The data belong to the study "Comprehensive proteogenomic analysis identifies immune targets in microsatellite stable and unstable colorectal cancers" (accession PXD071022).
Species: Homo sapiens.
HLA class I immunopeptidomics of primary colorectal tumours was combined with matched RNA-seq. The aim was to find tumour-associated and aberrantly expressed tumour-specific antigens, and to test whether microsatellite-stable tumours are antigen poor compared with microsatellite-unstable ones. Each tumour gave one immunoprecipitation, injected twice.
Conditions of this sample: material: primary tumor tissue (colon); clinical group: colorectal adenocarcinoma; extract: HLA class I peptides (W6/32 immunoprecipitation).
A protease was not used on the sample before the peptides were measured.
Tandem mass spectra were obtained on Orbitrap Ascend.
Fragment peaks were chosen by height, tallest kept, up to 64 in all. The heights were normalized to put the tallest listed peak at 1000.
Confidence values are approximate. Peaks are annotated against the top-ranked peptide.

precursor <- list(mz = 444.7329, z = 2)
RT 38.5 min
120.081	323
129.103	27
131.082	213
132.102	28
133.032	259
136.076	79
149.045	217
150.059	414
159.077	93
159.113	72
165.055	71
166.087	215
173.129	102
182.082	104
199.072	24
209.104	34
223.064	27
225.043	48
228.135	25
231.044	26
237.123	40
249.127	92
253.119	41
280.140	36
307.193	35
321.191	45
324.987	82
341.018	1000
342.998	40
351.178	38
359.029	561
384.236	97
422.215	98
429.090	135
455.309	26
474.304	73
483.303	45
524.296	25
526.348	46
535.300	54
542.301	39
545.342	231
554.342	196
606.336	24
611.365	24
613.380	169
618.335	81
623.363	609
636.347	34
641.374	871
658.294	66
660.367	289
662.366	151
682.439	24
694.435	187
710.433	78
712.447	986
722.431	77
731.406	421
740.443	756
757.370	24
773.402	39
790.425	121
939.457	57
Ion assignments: 136.076: imm(Y) | 182.082: y(1) | 209.104: b(2) | 253.119: y(2) | 280.140: b(3) | 351.178: b(4) | 422.215: b(5) | 535.300: b(6) | 618.335: b(7)-H2O | 636.347: b(7)
Rank 1: AHAAAITAY
Probability: 90%
PTMs: none | Chemical formula: C40H61N11O12 | Calculated mass: 887.4501 Da | Intensity explained: 6% | Bonds covered: 7 of 8 | Measured neutral mass: 887.451 Da
Probable co-eluting peptide: VQRVASVM, charge 2, m/z 445.25; its peaks: 150.059: y(1) | 228.135: b(2) | 249.127: y(2) | 384.236: b(3) | 483.303: b(4) | 554.342: b(5) | 641.374: b(6) | 662.366: y(6) | 740.443: b(7) | 790.425: y(7)